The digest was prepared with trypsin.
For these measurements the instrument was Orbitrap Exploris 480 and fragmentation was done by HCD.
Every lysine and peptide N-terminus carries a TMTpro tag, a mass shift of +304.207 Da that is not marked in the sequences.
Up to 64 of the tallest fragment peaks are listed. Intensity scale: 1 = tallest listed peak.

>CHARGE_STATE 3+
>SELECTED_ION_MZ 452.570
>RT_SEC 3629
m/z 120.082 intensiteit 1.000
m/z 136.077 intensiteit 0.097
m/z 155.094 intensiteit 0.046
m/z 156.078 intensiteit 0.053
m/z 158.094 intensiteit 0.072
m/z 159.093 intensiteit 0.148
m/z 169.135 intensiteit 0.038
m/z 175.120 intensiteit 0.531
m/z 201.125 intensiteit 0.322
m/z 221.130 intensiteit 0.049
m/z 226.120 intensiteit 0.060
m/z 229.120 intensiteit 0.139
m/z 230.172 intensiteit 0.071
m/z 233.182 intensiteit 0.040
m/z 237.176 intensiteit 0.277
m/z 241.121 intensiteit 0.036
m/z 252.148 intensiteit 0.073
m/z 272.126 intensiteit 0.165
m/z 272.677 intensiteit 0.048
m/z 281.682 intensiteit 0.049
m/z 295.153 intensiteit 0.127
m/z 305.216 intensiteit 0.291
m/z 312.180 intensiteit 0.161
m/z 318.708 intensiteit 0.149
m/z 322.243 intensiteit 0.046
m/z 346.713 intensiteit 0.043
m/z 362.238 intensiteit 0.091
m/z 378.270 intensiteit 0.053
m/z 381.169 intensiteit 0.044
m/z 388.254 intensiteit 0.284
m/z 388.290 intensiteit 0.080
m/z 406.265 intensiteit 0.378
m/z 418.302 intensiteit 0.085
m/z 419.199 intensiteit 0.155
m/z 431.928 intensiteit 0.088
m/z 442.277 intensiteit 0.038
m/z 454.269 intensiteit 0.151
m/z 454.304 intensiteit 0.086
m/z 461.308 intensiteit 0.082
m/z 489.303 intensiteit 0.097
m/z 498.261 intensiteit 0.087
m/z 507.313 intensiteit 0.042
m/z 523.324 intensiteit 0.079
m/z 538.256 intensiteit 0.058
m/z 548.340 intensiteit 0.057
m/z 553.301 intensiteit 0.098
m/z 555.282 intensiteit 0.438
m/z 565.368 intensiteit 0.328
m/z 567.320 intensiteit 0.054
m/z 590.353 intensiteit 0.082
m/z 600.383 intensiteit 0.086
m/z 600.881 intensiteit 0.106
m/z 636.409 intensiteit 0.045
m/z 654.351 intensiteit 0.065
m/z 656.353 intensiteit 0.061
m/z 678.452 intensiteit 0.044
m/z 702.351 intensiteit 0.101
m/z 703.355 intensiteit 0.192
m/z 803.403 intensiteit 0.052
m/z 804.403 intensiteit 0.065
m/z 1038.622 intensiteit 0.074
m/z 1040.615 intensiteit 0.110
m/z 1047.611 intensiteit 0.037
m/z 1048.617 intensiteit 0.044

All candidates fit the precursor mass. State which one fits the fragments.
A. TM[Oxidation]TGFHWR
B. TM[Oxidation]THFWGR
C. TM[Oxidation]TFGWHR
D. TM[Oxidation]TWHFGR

Choice C (TM[Oxidation]TFGWHR). Per candidate, the matched b and y ions number 7 for A, 6 for B, 9 for C and 6 for D.

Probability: 0.99
Peak assignments:
| m/z | ion |
|---|---|
| 120.082 | imm(F) |
| 158.094 | y1-NH3 |
| 159.093 | imm(W) |
| 175.120 | y1 |
| 241.121 | y3-NH3^2 |
| 295.153 | y2-NH3 |
| 305.216 | cleaved tag |
| 312.180 | y2 |
| 378.270 | a1 |
| 381.169 | int. GWH |
| 406.265 | b1 |
| 489.303 | b2-CH4SO |
| 498.261 | y3 |
| 538.256 | y4-NH3 |
| 553.301 | b2 |
| 555.282 | y4 |
| 590.353 | b3-CH4SO |
| 654.351 | b3 |
| 702.351 | y5 |
| 803.403 | y6 |